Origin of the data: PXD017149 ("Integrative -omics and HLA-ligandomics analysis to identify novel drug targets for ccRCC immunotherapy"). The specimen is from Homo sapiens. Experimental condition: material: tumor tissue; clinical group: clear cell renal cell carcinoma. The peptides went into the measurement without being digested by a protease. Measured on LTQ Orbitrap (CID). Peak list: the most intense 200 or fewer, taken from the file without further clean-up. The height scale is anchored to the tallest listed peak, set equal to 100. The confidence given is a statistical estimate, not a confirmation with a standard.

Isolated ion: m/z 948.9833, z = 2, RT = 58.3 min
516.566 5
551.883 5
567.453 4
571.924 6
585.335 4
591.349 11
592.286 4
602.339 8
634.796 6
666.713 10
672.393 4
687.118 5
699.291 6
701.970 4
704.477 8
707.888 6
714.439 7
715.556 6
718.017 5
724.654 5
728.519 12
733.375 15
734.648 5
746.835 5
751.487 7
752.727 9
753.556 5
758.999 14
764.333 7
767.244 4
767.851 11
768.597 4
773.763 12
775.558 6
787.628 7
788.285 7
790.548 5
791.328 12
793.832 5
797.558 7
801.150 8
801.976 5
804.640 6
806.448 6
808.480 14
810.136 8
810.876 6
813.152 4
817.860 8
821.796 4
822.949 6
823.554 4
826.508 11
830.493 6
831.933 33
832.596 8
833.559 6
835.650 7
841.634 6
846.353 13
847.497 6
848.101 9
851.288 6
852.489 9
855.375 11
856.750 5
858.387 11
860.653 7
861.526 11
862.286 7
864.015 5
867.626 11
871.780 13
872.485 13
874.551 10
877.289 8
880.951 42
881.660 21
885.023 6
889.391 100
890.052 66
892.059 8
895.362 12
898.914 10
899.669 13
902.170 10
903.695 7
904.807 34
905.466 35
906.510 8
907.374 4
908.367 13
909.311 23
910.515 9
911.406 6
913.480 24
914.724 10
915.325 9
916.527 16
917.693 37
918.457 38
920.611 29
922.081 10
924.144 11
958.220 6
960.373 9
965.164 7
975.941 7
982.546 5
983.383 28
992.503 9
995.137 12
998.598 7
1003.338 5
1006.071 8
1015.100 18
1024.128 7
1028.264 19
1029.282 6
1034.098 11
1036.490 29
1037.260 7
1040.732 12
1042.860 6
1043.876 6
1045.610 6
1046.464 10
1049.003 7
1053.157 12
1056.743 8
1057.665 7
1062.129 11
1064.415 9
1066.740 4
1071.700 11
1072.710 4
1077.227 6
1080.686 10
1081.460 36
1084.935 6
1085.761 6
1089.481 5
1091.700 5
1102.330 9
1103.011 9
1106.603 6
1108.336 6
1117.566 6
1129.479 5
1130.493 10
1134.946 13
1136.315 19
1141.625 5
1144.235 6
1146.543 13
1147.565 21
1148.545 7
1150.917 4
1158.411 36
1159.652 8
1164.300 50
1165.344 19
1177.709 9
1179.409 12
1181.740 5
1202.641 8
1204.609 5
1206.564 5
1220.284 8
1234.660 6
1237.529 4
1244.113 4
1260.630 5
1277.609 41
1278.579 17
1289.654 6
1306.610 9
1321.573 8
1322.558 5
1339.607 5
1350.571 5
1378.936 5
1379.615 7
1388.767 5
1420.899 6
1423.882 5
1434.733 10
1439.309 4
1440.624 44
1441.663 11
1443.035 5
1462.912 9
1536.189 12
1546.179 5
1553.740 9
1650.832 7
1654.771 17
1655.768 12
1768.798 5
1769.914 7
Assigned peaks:
ion	m/z
y8	905.466
y9	1036.490
y11	1277.609
y12	1440.624
y13	1553.740
y14	1654.771
y15	1768.798
b8	992.503
b14++	831.933
y10-H2O	1146.543
b5-H2O	602.339
b11-NH3	1289.654
b14-H2O++	822.949
b15-NH3++	880.951
y14 M+1	1655.768
Peptide matches:
1. KNTLYLQMNSLRAEDT - 0.90
Molecular formula: C80H133N23O28S | Calculated monoisotopic mass: 1895.9411 Da | Precursor mass error: +5.8 ppm | Intensity explained: 14% | Bond coverage: 8 of 15 | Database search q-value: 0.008 | Measured neutral mass: 1895.952 Da